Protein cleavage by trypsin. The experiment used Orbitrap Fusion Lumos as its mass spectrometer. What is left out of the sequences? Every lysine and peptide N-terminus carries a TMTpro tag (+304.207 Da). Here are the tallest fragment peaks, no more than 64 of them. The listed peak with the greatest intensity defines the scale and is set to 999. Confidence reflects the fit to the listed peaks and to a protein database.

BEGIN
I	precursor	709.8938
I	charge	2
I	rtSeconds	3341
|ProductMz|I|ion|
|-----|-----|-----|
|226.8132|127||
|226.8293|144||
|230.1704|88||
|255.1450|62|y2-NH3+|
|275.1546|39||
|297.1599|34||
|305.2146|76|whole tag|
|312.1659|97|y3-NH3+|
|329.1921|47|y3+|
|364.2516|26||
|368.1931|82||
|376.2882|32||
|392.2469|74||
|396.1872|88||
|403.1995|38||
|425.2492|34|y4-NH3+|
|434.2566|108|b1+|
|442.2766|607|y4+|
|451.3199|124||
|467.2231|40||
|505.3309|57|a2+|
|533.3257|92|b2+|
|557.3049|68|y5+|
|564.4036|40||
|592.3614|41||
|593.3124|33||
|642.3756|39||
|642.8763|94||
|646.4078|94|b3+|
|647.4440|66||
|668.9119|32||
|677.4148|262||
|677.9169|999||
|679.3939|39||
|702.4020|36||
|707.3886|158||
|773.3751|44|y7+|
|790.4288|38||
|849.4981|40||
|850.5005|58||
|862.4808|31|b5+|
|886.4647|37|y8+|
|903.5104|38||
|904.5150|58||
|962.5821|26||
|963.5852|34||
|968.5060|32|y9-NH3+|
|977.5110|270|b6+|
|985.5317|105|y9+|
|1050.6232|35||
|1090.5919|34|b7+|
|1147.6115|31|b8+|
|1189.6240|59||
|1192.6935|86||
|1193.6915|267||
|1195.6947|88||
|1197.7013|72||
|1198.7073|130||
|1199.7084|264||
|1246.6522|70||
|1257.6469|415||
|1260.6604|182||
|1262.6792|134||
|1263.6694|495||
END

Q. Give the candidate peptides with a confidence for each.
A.
- EVISEDIGPR [0.99]